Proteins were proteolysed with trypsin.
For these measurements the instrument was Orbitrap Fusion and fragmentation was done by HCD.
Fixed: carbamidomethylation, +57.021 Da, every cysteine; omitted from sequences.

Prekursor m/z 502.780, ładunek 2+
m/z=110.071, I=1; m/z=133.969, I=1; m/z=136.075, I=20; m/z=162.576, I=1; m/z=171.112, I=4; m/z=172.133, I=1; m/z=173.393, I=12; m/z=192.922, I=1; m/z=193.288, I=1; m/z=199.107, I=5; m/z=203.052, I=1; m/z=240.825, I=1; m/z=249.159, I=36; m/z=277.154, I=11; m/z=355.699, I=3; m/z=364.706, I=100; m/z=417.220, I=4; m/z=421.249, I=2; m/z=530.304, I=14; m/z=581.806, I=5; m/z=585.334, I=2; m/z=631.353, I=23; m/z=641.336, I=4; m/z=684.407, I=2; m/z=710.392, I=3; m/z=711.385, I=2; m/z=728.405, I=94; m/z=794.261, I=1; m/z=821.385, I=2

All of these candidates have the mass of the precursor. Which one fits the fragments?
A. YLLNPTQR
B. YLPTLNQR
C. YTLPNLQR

YLPTLNQR, candidate B. In terms of matched b and y ions, the counts are 4 for A, 7 for B and 2 for C.

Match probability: 99%
Matched peaks: 136.075 imm Y, 171.112 PT-CO internal, 199.107 PT internal, 249.159 a2, 277.154 b2, 355.699 y6-H2O(2+), 364.706 y6(2+), 417.220 y3, 421.249 y7(2+), 530.304 y4, 631.353 y5, 710.392 y6-H2O, 711.385 y6-NH3, 728.405 y6